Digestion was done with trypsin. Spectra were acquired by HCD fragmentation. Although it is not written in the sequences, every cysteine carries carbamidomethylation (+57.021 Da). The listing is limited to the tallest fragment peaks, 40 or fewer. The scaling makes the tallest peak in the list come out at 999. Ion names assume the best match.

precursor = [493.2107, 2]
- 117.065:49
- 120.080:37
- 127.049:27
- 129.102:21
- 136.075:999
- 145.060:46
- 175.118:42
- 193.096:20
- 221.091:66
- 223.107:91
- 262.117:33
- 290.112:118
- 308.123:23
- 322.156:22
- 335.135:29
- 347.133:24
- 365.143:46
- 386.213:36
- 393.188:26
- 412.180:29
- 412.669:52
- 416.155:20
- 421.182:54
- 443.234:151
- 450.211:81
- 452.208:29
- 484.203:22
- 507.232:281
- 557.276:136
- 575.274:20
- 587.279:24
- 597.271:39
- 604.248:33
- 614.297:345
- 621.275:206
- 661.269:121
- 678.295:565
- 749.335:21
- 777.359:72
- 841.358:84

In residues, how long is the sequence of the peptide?
The peptide is 10 residues long.

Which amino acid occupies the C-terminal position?
Arginine, i.e. R.

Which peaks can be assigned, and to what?
| m/z | ion |
|---|---|
| 175.118 | y1 +R |
| 322.156 | y2 +M(+15.99) |
| 393.188 | y3 +A |
| 450.211 | y4 +G |
| 507.232 | y5 +G |
| 621.275 | y6 +N |
| 678.295 | y7 +G |
| 841.358 | y8 +Y |
| 421.182 | y8^2 |
| 145.060 | b2 +GS |
| 308.123 | b3 +Y |
| 365.143 | b4 +G |
| 386.213 | y4-64 |
| 443.234 | y5-64 |
| 557.276 | y6-64 |
| 604.248 | y6-17 |
| 614.297 | y7-64 |
| 661.269 | y7-17 |
| 777.359 | y8-64 |
| 412.669 | y8-17^2 |
| 127.049 | b2-18 |
| 290.112 | b3-18 |
| 347.133 | b4-18 |
| 117.065 | a2 |
| 484.203 | parent-18^2 |
| 193.096 | internal-YG-28 |
| 221.091 | internal-YG |
| 335.135 | internal-YGN |
| 136.075 | imm(Y) |

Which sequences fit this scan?
GSYGNGGAM(+15.99)R (0.99)

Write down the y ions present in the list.
y1, y2, y3, y4, y5, y6, y7 and y8.

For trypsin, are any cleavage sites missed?
Missed cleavages: none.

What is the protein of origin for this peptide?
ADP-ribosylhydrolase ARH3 (ADPRS, Q9NX46), residues 147 to 156.

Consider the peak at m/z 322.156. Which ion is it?
The signal at m/z 322.156 corresponds to y2, namely the last 2 residues (MR), charge 1+.